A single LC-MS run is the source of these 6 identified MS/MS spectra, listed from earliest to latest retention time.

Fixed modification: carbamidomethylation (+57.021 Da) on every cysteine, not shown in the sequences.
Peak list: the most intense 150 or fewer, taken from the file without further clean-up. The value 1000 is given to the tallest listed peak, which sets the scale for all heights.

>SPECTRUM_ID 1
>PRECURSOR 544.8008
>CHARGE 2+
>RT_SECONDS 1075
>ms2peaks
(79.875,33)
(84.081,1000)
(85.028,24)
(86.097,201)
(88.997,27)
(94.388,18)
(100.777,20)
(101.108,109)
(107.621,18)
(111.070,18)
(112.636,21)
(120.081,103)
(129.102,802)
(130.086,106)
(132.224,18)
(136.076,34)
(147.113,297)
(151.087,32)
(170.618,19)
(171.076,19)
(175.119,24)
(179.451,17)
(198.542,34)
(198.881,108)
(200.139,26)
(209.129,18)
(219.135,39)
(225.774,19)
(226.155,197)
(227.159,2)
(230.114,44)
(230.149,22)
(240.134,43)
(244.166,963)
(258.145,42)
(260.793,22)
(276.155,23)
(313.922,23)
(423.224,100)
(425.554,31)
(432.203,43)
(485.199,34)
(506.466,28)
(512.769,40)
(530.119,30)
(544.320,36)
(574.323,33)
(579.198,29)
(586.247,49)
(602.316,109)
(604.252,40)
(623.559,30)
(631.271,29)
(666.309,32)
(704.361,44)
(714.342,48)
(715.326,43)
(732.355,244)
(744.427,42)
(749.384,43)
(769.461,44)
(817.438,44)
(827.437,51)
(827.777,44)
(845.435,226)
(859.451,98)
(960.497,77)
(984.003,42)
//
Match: KTDTQSAIPK
Conf.: 99%
Runners-up: -
Calculated mass: 1087.5873 Da
Intensity explained: 75%
Backbone bonds with an ion: 6 of 9
Source protein: Large ribosomal subunit protein uL30 (A0A3Q0KJS8)
Location: 6-15
Peak labels: 147.113: y1; 244.166: y2; 744.427: y7; 859.451: y8; 960.497: y9; 230.149: b2; 732.355: b7; 845.435: b8; 423.224: b8^2; 129.102: y1-18; 130.086: y1-17; 226.155: y2-18; 714.342: b7-18; 715.326: b7-17; 827.437: b8-18; 101.108: a1; 704.361: a7; 817.438: a8; 230.114: int(TQ); 84.081: imm(K-17); 86.097: imm(L/I); 227.159: y2-18 13C

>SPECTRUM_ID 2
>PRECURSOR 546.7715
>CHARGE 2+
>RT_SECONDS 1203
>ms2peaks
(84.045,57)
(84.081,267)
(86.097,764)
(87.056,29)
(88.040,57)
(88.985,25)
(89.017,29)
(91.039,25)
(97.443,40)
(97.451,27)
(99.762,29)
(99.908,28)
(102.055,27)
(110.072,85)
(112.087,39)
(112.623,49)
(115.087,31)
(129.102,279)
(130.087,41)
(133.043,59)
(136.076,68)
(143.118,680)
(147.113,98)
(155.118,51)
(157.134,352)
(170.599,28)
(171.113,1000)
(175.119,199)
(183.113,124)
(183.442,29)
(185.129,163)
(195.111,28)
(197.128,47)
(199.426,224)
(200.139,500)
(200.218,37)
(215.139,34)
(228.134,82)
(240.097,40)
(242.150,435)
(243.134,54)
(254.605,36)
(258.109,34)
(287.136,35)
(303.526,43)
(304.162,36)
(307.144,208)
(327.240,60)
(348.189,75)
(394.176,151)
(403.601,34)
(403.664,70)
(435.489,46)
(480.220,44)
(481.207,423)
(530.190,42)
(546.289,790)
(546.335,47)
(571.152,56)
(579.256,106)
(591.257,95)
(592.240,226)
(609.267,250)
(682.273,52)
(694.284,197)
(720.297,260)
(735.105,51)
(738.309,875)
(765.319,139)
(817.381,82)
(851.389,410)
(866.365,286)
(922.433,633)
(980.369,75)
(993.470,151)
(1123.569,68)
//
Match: VAAIEQSSCK
Conf.: 99%
Runners-up: -
Calculated mass: 1091.5281 Da
Intensity explained: 65%
Backbone bonds with an ion: 9 of 9
Source protein: Putative thioredoxin-like protein (A0A3Q0KNS8)
Location: 181-190
Peak labels: 147.113: y1; 307.144: y2; 394.176: y3; 481.207: y4; 609.267: y5; 738.309: y6; 851.389: y7; 922.433: y8; 993.470: y9; 171.113: b2; 242.150: b3; 129.102: y1-18; 130.087: y1-17; 591.257: y5-18; 592.240: y5-17; 720.297: y6-18; 143.118: a2; 157.134: int(AI-28); 185.129: int(AI); 215.139: int(IE-28); 240.097: int(EQ-18); 243.134: int(IE); 258.109: int(EQ); 84.045: imm(E-18); 84.081: imm(K-17); 86.097: imm(L/I); 102.055: imm(E); 133.043: imm(C(cam))
Further peaks fit a co-eluting peptide: NLTADACSNK, charge 2, m/z 547.25; its peaks: 228.134: b2; 348.189: y3; 579.256: y5; 694.284: y6; 765.319: y7; 866.365: y8

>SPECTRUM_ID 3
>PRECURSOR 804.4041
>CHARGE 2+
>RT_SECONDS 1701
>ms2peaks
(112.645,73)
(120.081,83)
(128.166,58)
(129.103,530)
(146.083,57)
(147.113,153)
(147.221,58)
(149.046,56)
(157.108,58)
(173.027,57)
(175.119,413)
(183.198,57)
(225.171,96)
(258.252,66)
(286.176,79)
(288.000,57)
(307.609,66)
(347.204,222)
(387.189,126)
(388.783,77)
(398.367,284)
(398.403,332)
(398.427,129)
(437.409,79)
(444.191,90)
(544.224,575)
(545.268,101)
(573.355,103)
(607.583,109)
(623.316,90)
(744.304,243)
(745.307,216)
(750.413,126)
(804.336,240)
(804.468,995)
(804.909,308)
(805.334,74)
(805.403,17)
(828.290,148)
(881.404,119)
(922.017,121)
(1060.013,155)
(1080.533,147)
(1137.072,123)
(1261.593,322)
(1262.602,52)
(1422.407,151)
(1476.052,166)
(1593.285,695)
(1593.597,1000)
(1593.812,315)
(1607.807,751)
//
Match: RLAEKEEEFEATR
Conf.: 90%
Runners-up: -
Calculated mass: 1606.7951 Da
Intensity explained: 19%
Backbone bonds with an ion: 4 of 12
Peak labels: 175.119: y1; 347.204: y3; 623.316: y5; 881.404: y7; 1261.593: b10; 157.108: y1-18; 1607.807: precursor; 120.081: imm(F); 1262.602: b10 13C

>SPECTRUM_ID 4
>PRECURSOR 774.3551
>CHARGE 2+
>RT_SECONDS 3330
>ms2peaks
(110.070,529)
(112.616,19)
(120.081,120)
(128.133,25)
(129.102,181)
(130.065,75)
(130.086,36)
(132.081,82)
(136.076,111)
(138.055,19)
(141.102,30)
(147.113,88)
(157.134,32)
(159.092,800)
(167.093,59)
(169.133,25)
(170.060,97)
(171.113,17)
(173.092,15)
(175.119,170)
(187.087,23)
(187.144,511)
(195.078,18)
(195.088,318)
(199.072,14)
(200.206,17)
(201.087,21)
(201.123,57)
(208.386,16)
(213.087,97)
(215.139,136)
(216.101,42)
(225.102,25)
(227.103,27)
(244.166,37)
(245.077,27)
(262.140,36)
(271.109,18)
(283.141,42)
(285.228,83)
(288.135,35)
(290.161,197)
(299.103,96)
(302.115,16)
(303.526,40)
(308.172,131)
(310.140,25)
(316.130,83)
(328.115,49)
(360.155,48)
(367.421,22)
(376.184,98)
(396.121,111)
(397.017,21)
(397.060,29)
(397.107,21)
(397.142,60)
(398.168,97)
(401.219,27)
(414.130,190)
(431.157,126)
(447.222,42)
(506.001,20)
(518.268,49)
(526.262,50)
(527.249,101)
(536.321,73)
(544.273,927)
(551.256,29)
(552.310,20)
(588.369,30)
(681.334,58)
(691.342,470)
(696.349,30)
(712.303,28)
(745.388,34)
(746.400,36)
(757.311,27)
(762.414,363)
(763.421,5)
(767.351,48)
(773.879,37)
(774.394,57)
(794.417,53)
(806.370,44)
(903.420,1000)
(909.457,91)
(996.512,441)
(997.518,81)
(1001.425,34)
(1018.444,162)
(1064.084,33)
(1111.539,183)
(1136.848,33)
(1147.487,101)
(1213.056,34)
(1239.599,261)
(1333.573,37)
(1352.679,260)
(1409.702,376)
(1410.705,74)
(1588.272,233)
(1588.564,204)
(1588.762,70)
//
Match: TLWEDPDFPANDK
Conf.: 99%
Runners-up: -
Calculated mass: 1546.6940 Da
Intensity explained: 47%
Backbone bonds with an ion: 11 of 12
Peak labels: 147.113: y1; 262.140: y2; 376.184: y3; 447.222: y4; 544.273: y5; 691.342: y6; 806.370: y7; 903.420: y8; 1018.444: y9; 1147.487: y10; 1333.573: y11; 215.139: b2; 401.219: b3; 129.102: y1-18; 130.086: y1-17; 526.262: y5-18; 527.249: y5-17; 1001.425: y9-17; 187.144: a2; 213.087: int(DP); 245.077: int(ED); 283.141: int(PAN); 288.135: int(WE-28); 316.130: int(WE); 328.115: int(DPD); 360.155: int(PDF); 398.168: int(PAND); 431.157: int(WED); 120.081: imm(F); 159.092: imm(W)

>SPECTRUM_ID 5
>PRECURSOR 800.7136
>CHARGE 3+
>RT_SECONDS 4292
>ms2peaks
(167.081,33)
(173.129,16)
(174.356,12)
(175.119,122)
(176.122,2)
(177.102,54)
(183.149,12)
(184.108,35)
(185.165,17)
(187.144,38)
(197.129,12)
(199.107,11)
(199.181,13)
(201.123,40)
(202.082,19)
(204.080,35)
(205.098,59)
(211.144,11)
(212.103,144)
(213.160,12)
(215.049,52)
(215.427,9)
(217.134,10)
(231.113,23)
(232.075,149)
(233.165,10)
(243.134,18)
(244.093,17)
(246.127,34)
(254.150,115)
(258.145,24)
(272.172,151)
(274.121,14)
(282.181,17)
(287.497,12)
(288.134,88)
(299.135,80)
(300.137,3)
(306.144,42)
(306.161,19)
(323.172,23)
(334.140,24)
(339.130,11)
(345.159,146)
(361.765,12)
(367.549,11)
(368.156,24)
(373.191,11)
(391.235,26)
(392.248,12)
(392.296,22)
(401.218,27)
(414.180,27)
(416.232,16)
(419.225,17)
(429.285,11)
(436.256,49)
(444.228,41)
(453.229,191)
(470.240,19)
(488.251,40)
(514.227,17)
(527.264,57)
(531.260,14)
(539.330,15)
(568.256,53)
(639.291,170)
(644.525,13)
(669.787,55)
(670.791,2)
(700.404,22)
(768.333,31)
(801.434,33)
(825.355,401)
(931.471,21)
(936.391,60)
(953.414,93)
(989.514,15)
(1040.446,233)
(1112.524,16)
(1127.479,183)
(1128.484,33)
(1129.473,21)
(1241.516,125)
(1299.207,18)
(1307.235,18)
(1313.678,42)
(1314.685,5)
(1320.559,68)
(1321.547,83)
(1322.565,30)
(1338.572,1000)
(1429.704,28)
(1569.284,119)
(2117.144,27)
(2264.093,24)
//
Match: ACLVSLGFTIPNSSQGEADFMR
Conf.: 99%
Runners-up: -
Calculated mass: 2399.1250 Da
Intensity explained: 76%
Backbone bonds with an ion: 16 of 21
Source protein: Putative alpha-actinin (A0A3Q0KE94)
Location: 779-800
Peak labels: 175.119: y1; 306.161: y2; 453.229: y3; 568.256: y4; 639.291: y5; 768.333: y6; 825.355: y7; 953.414: y8; 1040.446: y9; 1127.479: y10; 1241.516: y11; 1338.572: y12; 669.787: y12^2; 232.075: b2; 345.159: b3; 444.228: b4; 531.260: b5; 936.391: y8-17; 1320.559: y12-18; 1321.547: y12-17; 931.471: b9-18; 1429.704: b14-18; 204.080: a2; 416.232: a4; 173.129: int(SL-28); 177.102: int(GF-28); 183.149: int(IP-28); 184.108: int(PN-28); 185.165: int(LV-28); 201.123: int(SL); 202.082: int(NS); 205.098: int(GF); 211.144: int(IP); 212.103: int(PN); 213.160: int(LV); 246.127: int(CL-28); 258.145: int(SLG); 274.121: int(CL); 288.134: int(GFT-18); 299.135: int(PNS); 306.144: int(GFT); 334.140: int(ADF); 373.191: int(CLV); 419.225: int(LGFT); 514.227: int(PNSSQ); 176.122: y1 13C; 300.137: int(PNS) 13C; 1128.484: y10 13C

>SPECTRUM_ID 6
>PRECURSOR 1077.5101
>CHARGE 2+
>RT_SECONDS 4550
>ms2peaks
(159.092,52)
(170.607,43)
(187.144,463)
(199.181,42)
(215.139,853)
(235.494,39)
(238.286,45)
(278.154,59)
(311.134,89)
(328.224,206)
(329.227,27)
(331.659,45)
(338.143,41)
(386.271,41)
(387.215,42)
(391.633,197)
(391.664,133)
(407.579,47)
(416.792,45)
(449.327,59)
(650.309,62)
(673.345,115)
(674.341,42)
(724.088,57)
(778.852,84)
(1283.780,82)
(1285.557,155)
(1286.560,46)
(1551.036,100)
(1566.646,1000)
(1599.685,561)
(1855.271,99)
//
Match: TLILDPTDGEGYTQWWMK
Conf.: 90%
Runners-up: -
Calculated mass: 2153.0139 Da
Intensity explained: 39%
Backbone bonds with an ion: 5 of 17
Peak labels: 278.154: y2; 650.309: y4; 1285.557: y10; 215.139: b2; 328.224: b3; 187.144: a2; 159.092: imm(W); 329.227: b3 13C; 1286.560: y10 13C

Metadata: The sample originates from Schistosoma mansoni. Proteolysis: trypsin.